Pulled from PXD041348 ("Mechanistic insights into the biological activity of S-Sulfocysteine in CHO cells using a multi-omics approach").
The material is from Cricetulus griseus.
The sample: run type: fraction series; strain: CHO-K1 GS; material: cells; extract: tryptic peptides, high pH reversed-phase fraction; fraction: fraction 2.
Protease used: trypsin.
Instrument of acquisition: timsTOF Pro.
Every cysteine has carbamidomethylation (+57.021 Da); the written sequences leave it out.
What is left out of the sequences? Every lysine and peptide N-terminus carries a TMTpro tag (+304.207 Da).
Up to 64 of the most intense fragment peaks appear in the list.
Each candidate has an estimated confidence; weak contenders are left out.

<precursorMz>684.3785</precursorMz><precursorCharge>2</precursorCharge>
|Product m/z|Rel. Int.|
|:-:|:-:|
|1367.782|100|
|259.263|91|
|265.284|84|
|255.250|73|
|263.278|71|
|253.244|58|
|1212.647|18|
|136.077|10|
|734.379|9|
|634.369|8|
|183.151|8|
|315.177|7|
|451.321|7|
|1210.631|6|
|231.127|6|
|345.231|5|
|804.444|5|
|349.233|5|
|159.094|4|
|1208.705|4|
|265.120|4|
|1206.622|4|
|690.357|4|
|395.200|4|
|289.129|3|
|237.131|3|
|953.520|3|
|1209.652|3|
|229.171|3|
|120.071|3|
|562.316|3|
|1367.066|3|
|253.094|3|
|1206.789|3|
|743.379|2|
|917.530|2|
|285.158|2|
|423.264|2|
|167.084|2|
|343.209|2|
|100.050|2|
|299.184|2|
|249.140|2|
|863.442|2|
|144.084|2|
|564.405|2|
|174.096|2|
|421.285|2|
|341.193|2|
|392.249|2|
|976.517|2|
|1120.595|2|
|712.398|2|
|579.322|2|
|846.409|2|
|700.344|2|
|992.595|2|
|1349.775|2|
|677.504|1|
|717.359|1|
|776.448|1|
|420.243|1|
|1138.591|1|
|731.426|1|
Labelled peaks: y3 +YGR = 395.200, y6 +PLE = 734.379, y7 +E = 863.442, y8 +I = 976.517, b1 +S = 392.249, b3 +IE = 634.369, b4 +P = 731.426, y6-NH3 = 717.359, y7-NH3 = 846.409, immonium Y = 136.077
Candidate: SIEPLEYGR, probability 90%
Chemical formula: C55[13C]7H99N13[15N]2O19
Mass error: +0.5 ppm
Bonds covered: 5 of 8
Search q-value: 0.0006